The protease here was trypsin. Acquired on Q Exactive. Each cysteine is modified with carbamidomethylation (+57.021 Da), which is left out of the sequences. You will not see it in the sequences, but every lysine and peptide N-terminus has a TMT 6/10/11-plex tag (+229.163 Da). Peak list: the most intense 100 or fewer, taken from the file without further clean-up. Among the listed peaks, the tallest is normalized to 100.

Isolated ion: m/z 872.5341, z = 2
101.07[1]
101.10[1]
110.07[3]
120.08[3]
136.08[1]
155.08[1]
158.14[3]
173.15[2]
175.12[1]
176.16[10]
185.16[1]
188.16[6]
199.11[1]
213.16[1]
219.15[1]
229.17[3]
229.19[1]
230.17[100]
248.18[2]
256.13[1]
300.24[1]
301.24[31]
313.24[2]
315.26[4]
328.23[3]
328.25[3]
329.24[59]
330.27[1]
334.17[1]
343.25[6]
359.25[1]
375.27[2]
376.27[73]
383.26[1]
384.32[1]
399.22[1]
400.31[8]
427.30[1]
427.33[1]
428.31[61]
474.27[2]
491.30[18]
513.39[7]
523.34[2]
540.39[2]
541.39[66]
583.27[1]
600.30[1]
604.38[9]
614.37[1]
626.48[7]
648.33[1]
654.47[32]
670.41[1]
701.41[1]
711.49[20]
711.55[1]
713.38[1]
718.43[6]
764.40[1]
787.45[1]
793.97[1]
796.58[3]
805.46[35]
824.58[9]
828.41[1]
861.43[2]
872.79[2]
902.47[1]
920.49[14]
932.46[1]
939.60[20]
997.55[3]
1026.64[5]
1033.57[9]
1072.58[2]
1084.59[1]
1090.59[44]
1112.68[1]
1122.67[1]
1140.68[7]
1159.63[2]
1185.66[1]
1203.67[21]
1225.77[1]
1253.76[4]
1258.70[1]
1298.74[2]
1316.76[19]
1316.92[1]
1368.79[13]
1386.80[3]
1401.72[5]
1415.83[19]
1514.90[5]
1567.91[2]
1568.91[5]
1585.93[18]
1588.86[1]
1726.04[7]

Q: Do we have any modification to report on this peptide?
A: Nope.

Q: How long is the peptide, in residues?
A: The peptide is 12 residues long.

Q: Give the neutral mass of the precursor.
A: Multiplying (m/z − 1.00728) by 2 gives a neutral mass of 1743.054 Da.

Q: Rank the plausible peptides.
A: VVLLGLDSNIDK
Assignment confidence: very strong

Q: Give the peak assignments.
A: 185.16 int(VL-CO); 213.16 int(VL); 230.17 whole tag; 301.24 a1; 329.24 b1; 359.25 y1-NH3; 376.27 y1; 383.26 int(VLLG); 399.22 int(LGLD); 400.31 a2; 428.31 b2; 474.27 y2-NH3; 491.30 y2; 513.39 a3; 541.39 b3; 604.38 y3; 626.48 a4; 654.47 b4; 701.41 y4-NH3; 711.49 b5; 718.43 y4; 787.45 y5-H2O; 796.58 a6; 805.46 y5; 824.58 b6; 902.47 y6-H2O; 920.49 y6; 939.60 b7; 1026.64 b8; 1033.57 y7; 1072.58 y8-H2O; 1090.59 y8; 1112.68 a9; 1122.67 b9-H2O; 1140.68 b9; 1185.66 y9-H2O; 1203.67 y9; 1225.77 a10; 1253.76 b10; 1298.74 y10-H2O; 1316.76 y10; 1368.79 b11; 1415.83 y11

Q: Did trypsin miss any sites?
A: Missed sites: 0.

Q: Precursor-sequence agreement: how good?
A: Against the calculated m/z of 872.5347, the error is -0.6 ppm.

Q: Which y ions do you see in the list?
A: y1, y2, y3, y4, y5, y6, y7, y8, y9, y10 and y11.

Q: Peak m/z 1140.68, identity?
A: At m/z 1140.68: b9, corresponding to the first 9 residues (VVLLGLDSN), charge 1+.